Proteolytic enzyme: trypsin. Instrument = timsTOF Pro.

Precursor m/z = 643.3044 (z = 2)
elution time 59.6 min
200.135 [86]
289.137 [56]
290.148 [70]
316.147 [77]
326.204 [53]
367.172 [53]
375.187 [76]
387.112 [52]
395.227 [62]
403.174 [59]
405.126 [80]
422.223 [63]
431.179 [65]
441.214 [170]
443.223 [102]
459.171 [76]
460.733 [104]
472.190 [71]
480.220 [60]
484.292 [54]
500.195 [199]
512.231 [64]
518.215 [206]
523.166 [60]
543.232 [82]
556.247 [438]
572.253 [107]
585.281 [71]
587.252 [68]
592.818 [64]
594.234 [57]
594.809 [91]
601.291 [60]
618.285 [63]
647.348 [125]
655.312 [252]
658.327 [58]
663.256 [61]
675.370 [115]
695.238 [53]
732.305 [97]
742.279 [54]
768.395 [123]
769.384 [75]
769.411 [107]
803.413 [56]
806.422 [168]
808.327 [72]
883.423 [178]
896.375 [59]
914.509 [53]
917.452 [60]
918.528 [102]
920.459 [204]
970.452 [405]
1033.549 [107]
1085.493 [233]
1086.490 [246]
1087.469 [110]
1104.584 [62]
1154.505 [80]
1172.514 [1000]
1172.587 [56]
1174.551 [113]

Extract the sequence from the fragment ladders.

Charge 2+ and m/z 643.3044 put the neutral mass of the precursor at 1284.594 Da.

The y-ion series, read from the C-terminus, with a start of 19.018 (water plus a proton):
y(n) 441.214: +422.196 = residues not identified by this step
y(n) 556.247: +115.033 = D
y(n) 655.312: +99.065 = V
y(n) 768.395: +113.083 = L/I
y(n) 883.423: +115.028 = D
y(n) 970.452: +87.029 = S
y(n) 1085.493: +115.041 = D
y(n) 1172.514: +87.021 = S
From the end of the y ladder to the whole peptide (MH+): 113.09 = L/I

The b ladder begins at 1.007 (a proton) and is read from the N-terminus:
b(n) 316.147: +315.140 = possibly E + W (order not shown)
b(n) 403.174: +87.027 = S
b(n) 518.215: +115.041 = D

The steps fix LSDSDLVD[422.196 Da], where a mass stands for residues that they leave open. Leu and Ile weigh the same, so both are written L.

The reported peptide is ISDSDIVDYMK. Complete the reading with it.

Gap 422.196 -> YMK (422.199)
The whole peptide comes to 1284.591 Da, against 1284.594 measured.

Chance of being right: 0.99
Fragment matches:
441.214: y3
556.247: y4
655.312: y5
768.395: y6
883.423: y7
970.452: y8
1085.493: y9
1172.514: y10
316.147: b3
403.174: b4
518.215: b5
1154.505: y10-H2O
500.195: b5-H2O
375.187: a4
405.126: internal-SDSD
431.179: internal-DSDI
1086.490: y9 iso1